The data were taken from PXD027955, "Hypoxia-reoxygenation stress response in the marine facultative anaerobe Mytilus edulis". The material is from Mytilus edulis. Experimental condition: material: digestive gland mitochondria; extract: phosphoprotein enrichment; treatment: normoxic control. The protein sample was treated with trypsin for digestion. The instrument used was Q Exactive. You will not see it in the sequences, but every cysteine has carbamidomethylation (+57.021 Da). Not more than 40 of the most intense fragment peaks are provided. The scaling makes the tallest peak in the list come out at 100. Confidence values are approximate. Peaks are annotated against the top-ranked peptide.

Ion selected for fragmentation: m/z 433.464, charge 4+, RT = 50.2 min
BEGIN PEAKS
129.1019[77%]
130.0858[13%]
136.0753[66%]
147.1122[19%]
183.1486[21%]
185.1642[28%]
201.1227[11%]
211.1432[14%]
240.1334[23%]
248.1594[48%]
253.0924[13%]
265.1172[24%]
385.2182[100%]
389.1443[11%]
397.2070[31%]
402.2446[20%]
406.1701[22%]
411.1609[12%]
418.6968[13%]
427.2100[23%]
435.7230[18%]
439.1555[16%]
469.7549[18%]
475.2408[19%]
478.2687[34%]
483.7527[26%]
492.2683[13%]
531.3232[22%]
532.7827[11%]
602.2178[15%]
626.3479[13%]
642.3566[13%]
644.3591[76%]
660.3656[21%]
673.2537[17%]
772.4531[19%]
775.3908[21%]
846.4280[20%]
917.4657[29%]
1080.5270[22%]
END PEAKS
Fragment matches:
147.1122	y1 +K
531.3232	y4 +VRE
660.3656	y5 +E
775.3908	y6 +D
846.4280	y7 +A
917.4657	y8 +A
1080.5270	y9 +Y
129.1019	y1-H2O
130.0858	y1-NH3
642.3566	y5-H2O
185.1642	a2
385.2182	internal-EVR
439.1555	internal-DADH
136.0753	imm(Y)
Rank 1: LVDADHYAADEVREK - very high
Monoisotopic mass: 1729.8271 Da
Share of listed intensity explained: 45%
Backbone bonds with an ion: 7 of 14
From protein: SPTA (MEDL_68691, A0A8S3VPY6)
Species: Mytilus edulis
Observed mass: 1729.827 Da